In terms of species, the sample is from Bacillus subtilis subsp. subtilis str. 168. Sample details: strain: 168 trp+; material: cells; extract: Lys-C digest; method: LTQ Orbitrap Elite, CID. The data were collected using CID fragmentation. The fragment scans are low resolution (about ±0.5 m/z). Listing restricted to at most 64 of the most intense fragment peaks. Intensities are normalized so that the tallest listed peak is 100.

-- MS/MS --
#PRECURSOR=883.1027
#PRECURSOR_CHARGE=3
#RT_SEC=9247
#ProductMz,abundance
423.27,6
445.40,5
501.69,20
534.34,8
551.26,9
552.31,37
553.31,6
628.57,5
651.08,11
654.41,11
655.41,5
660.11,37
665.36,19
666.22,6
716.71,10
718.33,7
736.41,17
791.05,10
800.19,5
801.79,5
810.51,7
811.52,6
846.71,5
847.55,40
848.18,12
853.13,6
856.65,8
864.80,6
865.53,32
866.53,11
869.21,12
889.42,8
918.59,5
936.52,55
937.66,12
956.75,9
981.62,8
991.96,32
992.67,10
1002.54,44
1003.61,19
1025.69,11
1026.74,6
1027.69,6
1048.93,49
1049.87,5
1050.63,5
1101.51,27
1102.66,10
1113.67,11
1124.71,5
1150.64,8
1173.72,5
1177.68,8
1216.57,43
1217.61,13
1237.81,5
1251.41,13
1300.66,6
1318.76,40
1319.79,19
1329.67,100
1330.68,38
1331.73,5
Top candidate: (carb)-EERMENGIVDLPATLAEALEEFK
How sure: likely
Alternatives: none close
Neutral mass: 2646.286 Da
Peak assignments: 423.27 (y3); 445.40 (b7 2+); 501.69 (b8 2+); 534.34 (y4-H2O); 551.26 (b9 2+); 552.31 (y4); 553.31 (y4 isotope); 651.08 (y12-H2O 2+); 660.11 (y12 2+); 665.36 (y5); 666.22 (y5 isotope); 716.71 (y13 2+); 718.33 (b5); 736.41 (y6); 791.05 (b14-H2O 2+); 800.19 (b14 2+); 847.55 (b15-H2O 2+ or y7-H2O); 856.65 (b15 2+); 865.53 (y7); 866.53 (y7 isotope); 889.42 (b7); 918.59 (y8-H2O); 936.52 (y8); 937.66 (y8 isotope); 956.75 (b17 2+ or y18-H2O 2+); 991.96 (b18 2+); 1002.54 (b8); 1003.61 (b8 isotope); 1048.93 (b19 2+); 1101.51 (b9); 1102.66 (b9 isotope); 1150.64 (y10); 1173.72 (y21 2+); 1177.68 (b21 2+); 1216.57 (b10); 1217.61 (b10 isotope); 1251.41 (b22 2+); 1318.76 (y12); 1319.79 (y12 isotope); 1329.67 (b11); 1330.68 (b11 isotope)